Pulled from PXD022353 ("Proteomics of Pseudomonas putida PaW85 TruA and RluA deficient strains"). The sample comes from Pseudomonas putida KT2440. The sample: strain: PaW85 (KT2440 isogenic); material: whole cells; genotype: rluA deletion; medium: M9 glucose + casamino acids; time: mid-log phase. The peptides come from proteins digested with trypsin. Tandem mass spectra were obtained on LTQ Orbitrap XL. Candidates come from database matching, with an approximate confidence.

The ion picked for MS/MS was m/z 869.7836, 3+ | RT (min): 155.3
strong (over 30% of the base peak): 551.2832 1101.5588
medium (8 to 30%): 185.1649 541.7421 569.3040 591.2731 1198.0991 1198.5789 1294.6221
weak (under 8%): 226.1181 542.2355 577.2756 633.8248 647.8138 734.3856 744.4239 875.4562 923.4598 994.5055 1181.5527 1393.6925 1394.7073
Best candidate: VLPQQSKPGEDDVLPEMAQGEVLK
Confidence in the match: fairly confident, 90%
Alternatives: none close
Modified residues: none
Chemical formula: C113H187N29O39S
Monoisotopic mass: 2606.3262 Da
Precursor error: +1.1 ppm
Backbone bonds with an ion: 6 of 23
Order taken from the database: V1-L2, P3-D12, P15-E16, A18-K24
Ion assignments: 185.1649 is a2; 226.1181 is int. PQ; 551.2832 is y10^2; 569.3040 is int. PQQSK; 647.8138 is b12^2; 744.4239 is y7; 875.4562 is y8; 923.4598 is b17-H2O^2; 1101.5588 is y10; 1198.0991 is y22^2; 1294.6221 is b12; 1393.6925 is b13